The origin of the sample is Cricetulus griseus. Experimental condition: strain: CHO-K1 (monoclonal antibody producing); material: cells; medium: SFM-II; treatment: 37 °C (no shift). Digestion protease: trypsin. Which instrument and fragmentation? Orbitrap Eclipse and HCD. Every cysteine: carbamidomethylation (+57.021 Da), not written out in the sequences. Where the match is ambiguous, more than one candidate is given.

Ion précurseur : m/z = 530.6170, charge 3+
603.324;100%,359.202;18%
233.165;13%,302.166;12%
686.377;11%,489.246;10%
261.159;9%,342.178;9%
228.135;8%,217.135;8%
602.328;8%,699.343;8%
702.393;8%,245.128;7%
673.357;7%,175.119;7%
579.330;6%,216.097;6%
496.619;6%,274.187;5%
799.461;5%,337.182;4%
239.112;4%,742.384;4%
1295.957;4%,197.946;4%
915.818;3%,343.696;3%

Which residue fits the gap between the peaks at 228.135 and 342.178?
The observed gap, 114.043, agrees with the residue mass of asparagine (N), 114.043.

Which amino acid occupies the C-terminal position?
R = arginine.

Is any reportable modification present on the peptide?
No, none to report.

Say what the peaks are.
175.119 -> y1, 359.202 -> y3, 603.324 -> y5, 302.166 -> y5²⁺, 702.393 -> y6, 228.135 -> b2, 342.178 -> b3, 489.246 -> b4, 602.328 -> b5, 742.384 -> b7-H2O, 216.097 -> internal SQ, 217.135 -> internal PF-CO, 233.165 -> internal FL-CO, 245.128 -> internal PF, 261.159 -> internal FL

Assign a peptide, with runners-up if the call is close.
- VQNFLASQVPFPSR [0.99]

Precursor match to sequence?
The theoretical m/z is 530.6193, which gives an error of -4.4 ppm.

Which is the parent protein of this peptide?
3-hydroxyacyl-CoA dehydrogenase type-2 (H671_xg20529, A0A061HXL9), residues 225 to 238; the same sequence is also encoded elsewhere (other genes: 1).

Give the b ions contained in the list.
b2, b3, b4 and b5.

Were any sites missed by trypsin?
No, none.